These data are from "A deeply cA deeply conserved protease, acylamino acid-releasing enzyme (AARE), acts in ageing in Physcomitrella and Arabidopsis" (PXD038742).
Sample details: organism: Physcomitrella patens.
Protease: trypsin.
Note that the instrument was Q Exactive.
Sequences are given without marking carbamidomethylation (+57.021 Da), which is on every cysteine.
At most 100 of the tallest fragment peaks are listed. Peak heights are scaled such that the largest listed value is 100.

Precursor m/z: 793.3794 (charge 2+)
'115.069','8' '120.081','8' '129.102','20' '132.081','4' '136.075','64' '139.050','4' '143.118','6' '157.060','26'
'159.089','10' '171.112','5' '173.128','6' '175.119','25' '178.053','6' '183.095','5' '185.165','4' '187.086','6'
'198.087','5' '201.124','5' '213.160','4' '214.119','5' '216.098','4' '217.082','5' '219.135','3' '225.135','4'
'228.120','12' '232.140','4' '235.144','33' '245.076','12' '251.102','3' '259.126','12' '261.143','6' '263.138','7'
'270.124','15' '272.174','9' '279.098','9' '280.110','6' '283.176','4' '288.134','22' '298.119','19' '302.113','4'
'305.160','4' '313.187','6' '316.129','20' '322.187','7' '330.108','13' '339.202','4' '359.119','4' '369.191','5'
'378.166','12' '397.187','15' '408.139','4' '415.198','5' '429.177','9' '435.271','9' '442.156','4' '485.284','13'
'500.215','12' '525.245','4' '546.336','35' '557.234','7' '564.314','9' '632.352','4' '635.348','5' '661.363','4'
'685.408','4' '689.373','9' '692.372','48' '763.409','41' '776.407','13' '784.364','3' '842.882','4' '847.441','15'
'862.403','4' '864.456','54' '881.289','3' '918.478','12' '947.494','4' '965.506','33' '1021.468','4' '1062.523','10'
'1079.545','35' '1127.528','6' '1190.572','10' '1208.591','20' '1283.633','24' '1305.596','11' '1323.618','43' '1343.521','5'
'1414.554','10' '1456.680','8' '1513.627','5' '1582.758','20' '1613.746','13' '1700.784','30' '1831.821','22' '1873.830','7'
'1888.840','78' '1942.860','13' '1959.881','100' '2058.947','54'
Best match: VYDENTTAGAEIFR
Probability: 99%
PTMs: none
Calculated mass: 1584.7420 Da
Matched intensity: 35%
Cleavages seen: 12 of 13
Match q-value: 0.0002
Protein match: Methyltransferase type 11 domain-containing protein (LOC112287350, A0A2K1JXE7)
Residues: 153-166
Stretches of unproven order: V1-Y2
Fragment assignments:
y1: 175.12
y2: 322.19
y3: 435.27
y4: 564.31
y5: 635.35
y6: 692.37
y7: 763.41
y8: 864.46
y9: 965.51
y10: 1079.55
y11: 1208.59
y12: 1323.62
b2: 263.14
b3: 378.17
y2-NH3: 305.16
y9-H2O: 947.49
y10-NH3: 1062.52
y11-H2O: 1190.57
y12-H2O: 1305.60
a2: 235.14
internal DEN: 359.12
internal YDE: 408.14
immonium F: 120.08
immonium Y: 136.08